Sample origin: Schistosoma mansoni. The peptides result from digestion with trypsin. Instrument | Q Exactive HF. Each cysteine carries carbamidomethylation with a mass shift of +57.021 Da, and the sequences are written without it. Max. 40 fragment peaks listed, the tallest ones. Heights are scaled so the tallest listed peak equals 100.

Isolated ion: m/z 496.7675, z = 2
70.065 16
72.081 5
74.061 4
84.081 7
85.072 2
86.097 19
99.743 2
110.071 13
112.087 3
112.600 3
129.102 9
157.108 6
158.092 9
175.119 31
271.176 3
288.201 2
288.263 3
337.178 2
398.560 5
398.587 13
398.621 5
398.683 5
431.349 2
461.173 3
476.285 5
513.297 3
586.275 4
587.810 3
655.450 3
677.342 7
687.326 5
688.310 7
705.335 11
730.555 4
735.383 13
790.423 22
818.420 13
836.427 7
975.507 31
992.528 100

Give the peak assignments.
72.081 imm V; 74.061 imm T; 86.097 imm L/I; 112.087 imm R-NH3; 157.108 y1-H2O; 158.092 y1-NH3; 175.119 y1; 271.176 y2-NH3; 288.201 y2; 476.285 y4; 586.275 b5-H2O; 677.342 a6; 687.326 b6-H2O; 688.310 b6-NH3; 705.335 b6; 735.383 y6; 790.423 a7; 818.420 b7; 836.427 y7; 992.528 parent

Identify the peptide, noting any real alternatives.
* RTCVSTIR (99%)

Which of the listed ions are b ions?
b6 and b7.

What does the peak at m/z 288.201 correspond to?
m/z 288.201: y2, the last 2 residues (IR), charge 1+.

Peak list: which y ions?
y1, y2, y4, y6 and y7.

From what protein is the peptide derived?
Coatomer subunit alpha (A0A5K4F234), residues 302 to 309.